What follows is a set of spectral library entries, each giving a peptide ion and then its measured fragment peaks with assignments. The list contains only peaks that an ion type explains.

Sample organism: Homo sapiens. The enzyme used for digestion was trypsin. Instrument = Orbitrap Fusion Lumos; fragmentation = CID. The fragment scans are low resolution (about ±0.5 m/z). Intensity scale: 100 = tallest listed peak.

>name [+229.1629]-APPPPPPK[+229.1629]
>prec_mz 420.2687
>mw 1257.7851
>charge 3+
      Mass  intensity Annotation
    285.73          9       y3++
    296.65        100       b4++
    301.16          5         b1
    334.28         26       y4++
    345.17         85       b5++
    376.01          9         y1
    393.75         20       b6++
    398.10         12         b2
    399.30          4     b2 13C
    473.16         32         y2
    474.19          5     y2 13C
    479.72          5       y7++
    495.08          4         b3
    570.14         62         y3
    571.19         14     y3 13C
    592.22          7         b4
    593.16          2     b4 13C
    667.28         19         y4
    668.21          3     y4 13C
Match confidence: 99%

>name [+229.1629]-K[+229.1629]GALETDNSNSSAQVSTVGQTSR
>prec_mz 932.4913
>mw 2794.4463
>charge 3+
      Mass  intensity Annotation
    479.38         19       b5++
    548.14         52         y5
    549.12         19     y5 13C
    587.21        100         b1
    644.21         19 b2 or b8++
    647.17         26         y6
    687.90         22       b9++
    744.75         39      b10++
    748.18         28         y7
    749.23         16     y7 13C
    788.73         33      b11++
    831.95         32      b12++
    835.23         82         y8
    836.28         53     y8 13C
    858.40         35  b13-H2O++
    867.57         62      b13++
    981.04         67      b15++
   1062.27         28        y10
   1115.59         31  b18-H2O++
   1124.95         26      b18++
   1133.37         21        y11
   1134.30         17    y11 13C
   1217.18         21      b20++
   1220.41         22        y12
   1221.28         14    y12 13C
Match confidence: 99%

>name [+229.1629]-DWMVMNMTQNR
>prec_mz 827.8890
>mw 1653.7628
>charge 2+
      Mass  intensity Annotation
    345.04         28         b1
    503.05          9         a2
    531.10         15         b2
    634.22          6         a3
    662.14         26         b3
    663.17          7     b3 13C
    761.26         32         b4
    762.26          9     b4 13C
    763.16         18         y6
    819.11        100 precursor-H2O++
    892.22         13         b5
    894.32         29         y7
    895.18          7     y7 13C
    993.31         16         y8
    994.42          6     y8 13C
   1006.39         15         b6
   1124.37         21         y9
   1125.38          6     y9 13C
   1137.34         11         b7
   1238.52          7         b8
   1310.39         26        y10
   1311.31         17    y10 13C
   1366.49          6         b9
   1480.54          6        b10
Match confidence: 99%

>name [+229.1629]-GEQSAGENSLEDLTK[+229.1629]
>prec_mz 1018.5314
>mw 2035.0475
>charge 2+
      Mass  intensity Annotation
    376.22         25         y1
    416.09         22         b2
    477.15         23         y2
    544.16         20         b3
    590.27        100         y3
    591.27         50     y3 13C
    631.22         22         b4
    632.18         10     b4 13C
    674.22         10         a5
    702.28         19         b5
    705.34         33         y4
    706.34         18     y4 13C
    759.25         12         b6
    834.36         17         y5
    835.36         11     y5 13C
    888.29         31         b7
   1009.70         24 precursor-H2O++
   1010.44         52 precursor-NH3++
   1089.31         11         b9
   1331.42         16        b11
   1334.48         15        y10
   1429.45         11    b12-NH3
   1446.48         44        b12
Match confidence: 99%